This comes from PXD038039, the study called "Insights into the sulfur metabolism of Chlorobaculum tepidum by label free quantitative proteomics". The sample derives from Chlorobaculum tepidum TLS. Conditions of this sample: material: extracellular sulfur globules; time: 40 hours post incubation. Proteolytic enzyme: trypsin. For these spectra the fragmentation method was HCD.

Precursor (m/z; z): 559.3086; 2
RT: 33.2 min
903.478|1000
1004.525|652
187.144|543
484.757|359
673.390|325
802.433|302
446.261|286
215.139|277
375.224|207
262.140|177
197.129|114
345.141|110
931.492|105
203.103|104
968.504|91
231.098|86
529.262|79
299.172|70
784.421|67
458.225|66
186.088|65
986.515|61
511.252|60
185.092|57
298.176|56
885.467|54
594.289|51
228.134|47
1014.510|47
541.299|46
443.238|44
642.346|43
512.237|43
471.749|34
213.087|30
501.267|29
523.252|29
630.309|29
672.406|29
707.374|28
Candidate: ITTENLALDK
Confidence: 99%
Modifications: none | Molecular formula: C48H84N12O18 | Error: -0.0 ppm | Cleavages seen: 7 of 9 | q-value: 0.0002 | Protein match: Signal recognition particle protein (ffh, Q8KD87) | Location: 436-445
Annotated peaks: 262.14 [y(2)], 375.22 [y(3)], 446.26 [y(4)], 673.39 [y(6)], 802.43 [y(7)], 903.48 [y(8)], 1004.53 [y(9)], 215.14 [b(2)], 784.42 [y(7)-18], 885.47 [y(8)-18], 443.24 [y(8)-18(2+)], 986.52 [y(9)-18], 197.13 [b(2)-18], 298.18 [b(3)-18], 187.14 [a(2)], 185.09 [internal TT-18], 203.10 [internal TT], 213.09 [internal TE-18], 228.13 [internal NL], 231.10 [internal TE], 299.17 [internal NLA], 345.14 [internal TEN], 458.23 [internal TENL]